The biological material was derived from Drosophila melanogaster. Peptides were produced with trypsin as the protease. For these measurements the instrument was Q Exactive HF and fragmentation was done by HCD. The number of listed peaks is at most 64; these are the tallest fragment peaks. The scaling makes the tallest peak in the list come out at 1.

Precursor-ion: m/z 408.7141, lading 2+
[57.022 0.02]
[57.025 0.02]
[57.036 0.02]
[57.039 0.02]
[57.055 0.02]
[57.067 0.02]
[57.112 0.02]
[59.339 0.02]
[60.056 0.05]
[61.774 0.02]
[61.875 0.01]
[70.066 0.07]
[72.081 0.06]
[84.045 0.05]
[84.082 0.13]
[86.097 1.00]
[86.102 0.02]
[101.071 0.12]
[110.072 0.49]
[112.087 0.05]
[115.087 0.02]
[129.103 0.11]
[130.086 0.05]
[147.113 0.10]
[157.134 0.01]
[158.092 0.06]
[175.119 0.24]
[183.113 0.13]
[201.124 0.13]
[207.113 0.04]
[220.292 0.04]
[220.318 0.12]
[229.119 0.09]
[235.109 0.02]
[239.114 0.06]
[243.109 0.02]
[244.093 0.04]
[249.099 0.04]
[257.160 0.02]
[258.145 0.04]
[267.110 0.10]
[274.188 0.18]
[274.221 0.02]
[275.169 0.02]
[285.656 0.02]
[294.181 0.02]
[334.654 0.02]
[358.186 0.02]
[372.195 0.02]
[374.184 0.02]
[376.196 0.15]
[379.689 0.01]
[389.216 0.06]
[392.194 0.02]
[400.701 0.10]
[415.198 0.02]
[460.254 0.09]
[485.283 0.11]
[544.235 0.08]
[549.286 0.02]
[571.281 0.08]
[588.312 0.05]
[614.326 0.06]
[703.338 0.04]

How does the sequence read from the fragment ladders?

At charge 2+, a precursor m/z of 408.7141 gives a neutral mass of 815.414 Da.

In the y series, reading runs from the C-terminus and begins at water plus a proton (19.018):
y1 147.113: +128.095 = K
y2 275.169: +128.056 = Q
y3 389.216: +114.047 = N
y4 460.254: +71.038 = A
y5 588.312: +128.058 = Q
y6 703.338: +115.026 = D
Gap from the last y ion to MH+: 113.08 = L/I

With a calculated mass of 815.414 Da, LDQANQK is the matched peptide. The masses do not tell L from I, so that choice is not read from the ladders.

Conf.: very strong, 99%
Peak labels: y1 (147.11) | y2 (275.17) | y3 (389.22) | y4 (460.25) | y5 (588.31) | y6 (703.34) | b2 (229.12) | y1-H2O (129.10) | y1-NH3 (130.09) | y2-H2O (257.16) | y2-NH3 (258.15) | y5-NH3 (571.28) | a2 (201.12) | imm Q-NH3 (84.05) | imm K-NH3 (84.08) | imm L/I (86.10) | imm Q (101.07)